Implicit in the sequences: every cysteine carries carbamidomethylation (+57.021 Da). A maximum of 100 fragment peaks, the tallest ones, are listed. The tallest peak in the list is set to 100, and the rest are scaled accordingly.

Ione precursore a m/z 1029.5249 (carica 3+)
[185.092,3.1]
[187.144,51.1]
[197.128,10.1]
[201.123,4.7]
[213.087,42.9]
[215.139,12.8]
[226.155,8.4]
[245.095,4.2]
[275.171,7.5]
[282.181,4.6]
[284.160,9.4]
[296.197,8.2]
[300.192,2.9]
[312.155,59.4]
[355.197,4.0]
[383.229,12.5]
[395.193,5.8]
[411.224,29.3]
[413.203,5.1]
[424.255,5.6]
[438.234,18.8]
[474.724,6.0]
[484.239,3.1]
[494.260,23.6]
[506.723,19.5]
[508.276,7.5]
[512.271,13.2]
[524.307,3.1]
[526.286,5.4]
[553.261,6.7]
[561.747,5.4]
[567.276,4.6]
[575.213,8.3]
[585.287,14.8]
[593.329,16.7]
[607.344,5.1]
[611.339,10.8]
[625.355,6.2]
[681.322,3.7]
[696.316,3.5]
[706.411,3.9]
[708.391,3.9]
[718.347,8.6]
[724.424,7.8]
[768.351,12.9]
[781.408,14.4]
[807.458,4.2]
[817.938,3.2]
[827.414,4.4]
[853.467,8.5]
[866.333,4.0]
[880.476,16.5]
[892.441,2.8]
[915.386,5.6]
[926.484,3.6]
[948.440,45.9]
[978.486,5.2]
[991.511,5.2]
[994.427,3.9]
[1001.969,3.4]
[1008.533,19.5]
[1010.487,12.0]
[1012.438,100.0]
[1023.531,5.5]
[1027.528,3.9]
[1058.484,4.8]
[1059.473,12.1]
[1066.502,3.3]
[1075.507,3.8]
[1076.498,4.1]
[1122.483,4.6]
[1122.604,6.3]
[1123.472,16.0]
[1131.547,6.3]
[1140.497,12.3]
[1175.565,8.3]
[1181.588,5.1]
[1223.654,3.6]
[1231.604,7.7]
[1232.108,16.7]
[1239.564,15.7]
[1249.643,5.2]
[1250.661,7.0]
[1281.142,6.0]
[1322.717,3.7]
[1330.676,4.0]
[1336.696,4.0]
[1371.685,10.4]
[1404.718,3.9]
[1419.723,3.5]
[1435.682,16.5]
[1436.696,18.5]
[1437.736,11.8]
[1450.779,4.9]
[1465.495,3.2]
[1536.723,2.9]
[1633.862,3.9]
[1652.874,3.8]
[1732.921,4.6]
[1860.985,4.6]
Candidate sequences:
- TLPDVVTVIEPKEETPVVQPM(+15.99)SQDYGAK	almost certain, 99%
Modified residues: oxidation on M21
Molecular formula: C136H220N32O47S
Explained intensity: 73%
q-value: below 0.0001
Protein match: 40S ribosomal protein S3 (CTHT_0026360, G0S6I7)
Protein positions: 206-233
Species: Chaetomium thermophilum
Order not shown by the fragments: T1-L2, P3-D4, T7-V8, I9-E10, P11-E14, P16-V17, G26-K28
Annotation:
mz,ion
1012.438,y9
312.155,PDV internal
187.144,a2
948.440,y9-64
213.087,PD internal
411.224,PDVV internal
506.723,y9(2+)
438.234,y4
1436.696,y13+i
1232.108,y22(2+)+i
1435.682,y13
1123.472,y10-17
1239.564,y11
585.287,PKEET internal
512.271,PDVVT internal
768.351,y7
215.139,b2
1140.497,y10
1010.487,y18(2+)
611.339,PDVVTV internal
1371.685,y13-64
197.128,b2-18
718.347,y13(2+)
226.155,PK internal
575.213,PM(+15.99)SQD internal
1175.565,y11-64
296.197,PVV internal
1231.604,y22(2+)
275.171,y3
508.276,b5-18
553.261,y5
1131.547,y20(2+)
625.355,b6
1281.142,y23(2+)
474.724,y9-64(2+)
915.386,y8
424.255,PVVQ internal
561.747,y10-18(2+)
526.286,b5
978.486,y18-64(2+)
607.344,b6-18
201.123,y2-17
282.181,VVT-18 internal
1122.483,y10-18
807.458,b8-18
245.095,PM(+15.99) internal
1076.498,y10-64
1330.676,y24(2+)
355.197,EPK internal
1633.862,b15-18
994.427,y9-18
708.391,b7-18
681.322,y6
1001.969,y18-17(2+)
1066.502,y19-17(2+)
185.092,PD-28 internal
484.239,EPKE internal
300.192,VVT internal
1536.723,y14

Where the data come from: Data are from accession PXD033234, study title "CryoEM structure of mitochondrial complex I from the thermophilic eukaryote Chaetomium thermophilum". Source species: Thermochaetoides thermophila. Sample details: material: purified mitochondrial complex I. Enzyme: trypsin. Spectra from Orbitrap Fusion Lumos, fragmentation method HCD.